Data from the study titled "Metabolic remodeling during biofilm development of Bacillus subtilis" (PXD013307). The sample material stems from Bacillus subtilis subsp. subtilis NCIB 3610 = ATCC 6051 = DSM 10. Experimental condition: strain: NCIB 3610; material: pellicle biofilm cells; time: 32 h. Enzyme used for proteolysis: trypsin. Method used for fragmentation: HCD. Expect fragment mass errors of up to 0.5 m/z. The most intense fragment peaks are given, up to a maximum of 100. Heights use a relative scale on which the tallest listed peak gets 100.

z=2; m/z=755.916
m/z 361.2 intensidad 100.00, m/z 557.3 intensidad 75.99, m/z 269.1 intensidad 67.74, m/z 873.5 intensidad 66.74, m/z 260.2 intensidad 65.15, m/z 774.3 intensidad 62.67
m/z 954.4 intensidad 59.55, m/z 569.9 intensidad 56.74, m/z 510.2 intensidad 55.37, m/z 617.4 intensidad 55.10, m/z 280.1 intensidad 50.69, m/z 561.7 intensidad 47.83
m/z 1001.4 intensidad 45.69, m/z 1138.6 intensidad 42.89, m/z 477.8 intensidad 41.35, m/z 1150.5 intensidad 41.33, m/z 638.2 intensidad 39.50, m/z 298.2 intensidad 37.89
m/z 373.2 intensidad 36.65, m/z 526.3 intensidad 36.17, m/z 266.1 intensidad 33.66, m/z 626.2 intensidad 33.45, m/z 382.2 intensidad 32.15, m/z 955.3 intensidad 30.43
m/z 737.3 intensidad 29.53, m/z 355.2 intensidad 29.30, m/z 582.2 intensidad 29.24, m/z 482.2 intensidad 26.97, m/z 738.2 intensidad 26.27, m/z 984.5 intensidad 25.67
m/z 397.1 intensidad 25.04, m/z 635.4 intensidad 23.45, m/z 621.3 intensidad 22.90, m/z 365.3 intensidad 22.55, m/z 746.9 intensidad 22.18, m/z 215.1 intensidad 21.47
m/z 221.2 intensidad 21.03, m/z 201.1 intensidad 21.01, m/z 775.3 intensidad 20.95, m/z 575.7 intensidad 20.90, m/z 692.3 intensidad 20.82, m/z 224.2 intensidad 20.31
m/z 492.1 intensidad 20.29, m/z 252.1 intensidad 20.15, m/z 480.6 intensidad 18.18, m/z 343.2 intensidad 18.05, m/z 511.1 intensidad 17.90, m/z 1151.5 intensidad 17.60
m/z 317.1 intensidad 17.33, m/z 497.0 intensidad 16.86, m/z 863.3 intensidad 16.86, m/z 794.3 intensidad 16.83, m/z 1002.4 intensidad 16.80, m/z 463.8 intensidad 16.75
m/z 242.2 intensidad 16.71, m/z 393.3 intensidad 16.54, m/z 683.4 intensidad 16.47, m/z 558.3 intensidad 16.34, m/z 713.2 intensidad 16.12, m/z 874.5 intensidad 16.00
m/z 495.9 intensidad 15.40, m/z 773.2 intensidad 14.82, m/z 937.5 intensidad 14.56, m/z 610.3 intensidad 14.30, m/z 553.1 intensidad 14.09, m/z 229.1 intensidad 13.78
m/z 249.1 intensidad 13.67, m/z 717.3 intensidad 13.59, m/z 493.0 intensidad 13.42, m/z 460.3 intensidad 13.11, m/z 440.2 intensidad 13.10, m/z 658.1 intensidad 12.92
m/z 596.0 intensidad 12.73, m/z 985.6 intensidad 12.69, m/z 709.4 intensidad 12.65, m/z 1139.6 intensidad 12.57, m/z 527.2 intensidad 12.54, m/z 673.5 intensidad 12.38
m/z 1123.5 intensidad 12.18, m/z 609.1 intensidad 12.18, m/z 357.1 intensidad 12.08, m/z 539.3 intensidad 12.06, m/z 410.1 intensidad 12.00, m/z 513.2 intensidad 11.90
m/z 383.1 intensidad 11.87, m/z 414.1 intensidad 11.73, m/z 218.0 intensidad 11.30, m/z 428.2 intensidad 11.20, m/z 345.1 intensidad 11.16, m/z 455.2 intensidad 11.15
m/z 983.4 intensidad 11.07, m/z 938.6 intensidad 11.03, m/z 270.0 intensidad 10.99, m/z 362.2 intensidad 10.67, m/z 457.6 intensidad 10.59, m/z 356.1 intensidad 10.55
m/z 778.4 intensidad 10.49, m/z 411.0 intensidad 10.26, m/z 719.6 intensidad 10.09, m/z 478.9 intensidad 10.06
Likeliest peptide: KLMHQVGC[Carbamidomethyl]PVTIK [confident]
Molecular formula: C66H115N19O17S2; Monoisotopic mass: 1509.8160 Da; Matched intensity: 56%; Bond coverage: 10 of 12; Protein: Homoserine dehydrogenase (hom, P19582); Cleavage: one end was not made by the enzyme; Stretches of unproven order: K1-L2, I12-K13
Peak assignments:
| m/z | ion |
|---|---|
| 224.2 | b(2)-H2O |
| 242.2 | b(2) |
| 260.2 | y(2) |
| 345.1 | a(3) |
| 355.2 | b(3)-H2O |
| 361.2 | y(3) |
| 362.2 | y(3) 13C |
| 373.2 | b(3) |
| 460.3 | y(4) |
| 477.8 | b(8)^2 |
| 482.2 | a(4) |
| 492.1 | b(4)-H2O or y(9)-H2O^2 |
| 510.2 | b(4) |
| 511.1 | b(4) 13C |
| 526.3 | b(9)^2 |
| 539.3 | y(5)-H2O |
| 557.3 | y(5) |
| 558.3 | y(5) 13C |
| 569.9 | y(10)^2 |
| 610.3 | a(5) |
| 621.3 | b(5)-NH3 |
| 626.2 | b(11)^2 or y(11)-H2O^2 |
| 635.4 | y(11)^2 |
| 638.2 | b(5) |
| 717.3 | y(6) |
| 737.3 | b(6) |
| 746.9 | p-H2O^2 |
| 774.3 | y(7) |
| 775.3 | y(7) 13C |
| 794.3 | b(7) |
| 873.5 | y(8) |
| 874.5 | y(8) 13C |
| 954.4 | b(8) |
| 955.3 | b(8) 13C |
| 983.4 | y(9)-H2O |
| 984.5 | y(9)-NH3 |
| 985.6 | y(9)-NH3 13C |
| 1001.4 | y(9) |
| 1002.4 | y(9) 13C |
| 1138.6 | y(10) |
| 1139.6 | y(10) 13C |
| 1150.5 | b(10) |
| 1151.5 | b(10) 13C |